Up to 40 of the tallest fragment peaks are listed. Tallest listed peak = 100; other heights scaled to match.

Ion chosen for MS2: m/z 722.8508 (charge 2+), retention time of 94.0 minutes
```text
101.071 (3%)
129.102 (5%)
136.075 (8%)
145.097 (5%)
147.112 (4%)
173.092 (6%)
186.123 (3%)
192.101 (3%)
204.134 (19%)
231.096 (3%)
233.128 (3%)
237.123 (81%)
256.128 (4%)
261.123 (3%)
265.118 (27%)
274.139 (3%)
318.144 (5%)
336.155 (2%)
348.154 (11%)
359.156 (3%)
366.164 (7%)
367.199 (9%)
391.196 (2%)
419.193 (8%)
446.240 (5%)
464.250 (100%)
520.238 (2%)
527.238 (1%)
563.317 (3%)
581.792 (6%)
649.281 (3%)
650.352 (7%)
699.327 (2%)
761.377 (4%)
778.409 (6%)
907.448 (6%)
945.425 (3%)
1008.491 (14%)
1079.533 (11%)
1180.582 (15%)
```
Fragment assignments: y1 +K at 147.112, y2 +G at 204.134, y3 +Y at 367.199, y4 +P at 464.250, y5 +V at 563.317, y6 +S at 650.352, y7 +Q at 778.409, y8 +E at 907.448, y9 +T at 1008.491, y10 +A at 1079.533, y11 +T at 1180.582, b2 +TY at 265.118, b3 +T at 366.164, y1-H2O at 129.102, y2-H2O at 186.123, y4-H2O at 446.240, y7-NH3 at 761.377, y11-H2O++ at 581.792, b3-H2O at 348.154, b4-H2O at 419.193, b5-H2O at 520.238, b6-H2O at 649.281, a2 at 237.123, TA-CO internal at 145.097, TA internal at 173.092, TE internal at 231.096, PY-CO internal at 233.128, TAT-H2O internal at 256.128, PY internal at 261.123, TAT internal at 274.139, PYG internal at 318.144, YTA internal at 336.155, TEQ internal at 359.156, imm(Q) at 101.071, imm(Y) at 136.075
Best hit: TYTATEQSVPYGK
Confidence in the match: high
Mods: none; Chemical formula: C64H97N15O23; Calculated monoisotopic mass: 1443.6882 Da; Precursor error: -0.8 ppm; Explained intensity: 97%; Cleavages seen: 11 of 12; Protein match: P-type domain-containing protein (TRIADDRAFT_25103, B3RWC4); Position in protein: 994-1006; Measured neutral mass: 1443.687 Da; Order not shown by the fragments: T1-Y2

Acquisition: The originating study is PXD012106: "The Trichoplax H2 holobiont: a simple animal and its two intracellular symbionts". The analysed material came from Trichoplax sp. H2. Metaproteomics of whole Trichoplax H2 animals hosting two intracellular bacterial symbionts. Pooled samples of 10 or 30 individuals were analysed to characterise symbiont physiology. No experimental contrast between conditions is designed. Conditions of this sample: material: whole animals. The peptides result from digestion with trypsin. Data were collected with HCD fragmentation on Q Exactive.